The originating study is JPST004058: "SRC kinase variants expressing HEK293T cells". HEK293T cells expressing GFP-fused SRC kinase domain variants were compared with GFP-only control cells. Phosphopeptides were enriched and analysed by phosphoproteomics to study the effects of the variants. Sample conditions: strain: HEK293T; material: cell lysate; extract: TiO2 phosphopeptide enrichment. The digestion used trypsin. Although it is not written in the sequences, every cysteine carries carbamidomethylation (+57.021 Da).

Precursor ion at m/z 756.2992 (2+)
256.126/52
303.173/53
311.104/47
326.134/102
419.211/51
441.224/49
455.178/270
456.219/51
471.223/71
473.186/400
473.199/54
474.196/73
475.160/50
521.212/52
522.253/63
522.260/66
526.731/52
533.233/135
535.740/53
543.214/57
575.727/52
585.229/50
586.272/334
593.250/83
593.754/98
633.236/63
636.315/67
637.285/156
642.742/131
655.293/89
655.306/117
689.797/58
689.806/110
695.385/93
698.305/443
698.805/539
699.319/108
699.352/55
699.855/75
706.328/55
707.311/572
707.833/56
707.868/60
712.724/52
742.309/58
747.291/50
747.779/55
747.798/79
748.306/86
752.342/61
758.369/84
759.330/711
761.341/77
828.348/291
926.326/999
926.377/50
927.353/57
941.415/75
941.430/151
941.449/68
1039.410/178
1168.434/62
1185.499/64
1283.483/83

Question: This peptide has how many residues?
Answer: The peptide is 12 residues long.

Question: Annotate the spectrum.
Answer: {"303.173": "y2 +QR", "533.233": "y4 +DD", "759.330": "y6 +PE", "926.326": "y7 +S[+79.9663]", "1039.410": "y8 +I", "1168.434": "y9 +E", "1283.483": "y10 +D", "473.186": "b4", "586.272": "b5 +I", "742.309": "y6-NH3", "828.348": "y7-H3PO4", "941.430": "y8-H3PO4", "471.223": "y8-H3PO4 2+", "535.740": "y9-H3PO4 2+", "575.727": "y9-H2O 2+", "1185.499": "y10-H3PO4", "593.250": "y10-H3PO4 2+", "633.236": "y10-H2O 2+", "326.134": "b3-H2O", "455.178": "b4-H2O", "655.293": "b6-H3PO4", "752.342": "b7-H3PO4", "707.311": "parent-H3PO4 2+", "747.291": "parent-H2O 2+", "747.779": "parent-NH3 2+", "593.754": "y10-H3PO4 2+ iso1", "747.798": "parent-H2O 2+ iso1", "748.306": "parent-H2O 2+ iso2"}

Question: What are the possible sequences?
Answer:
- EVDEIS[+79.9663]PEDDQR (confidence 99%)

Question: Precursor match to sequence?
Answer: Error in ppm: +0.9 (calculated m/z 756.2985).

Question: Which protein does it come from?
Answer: RNA-binding protein 15 (RBM15, Q96T37), residues 360 to 371.

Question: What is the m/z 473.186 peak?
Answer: For m/z 473.186, the assignment is b4: the first 4 residues (EVDE), charge 1+.

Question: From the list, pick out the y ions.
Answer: y2, y4, y6, y7, y8, y9 and y10.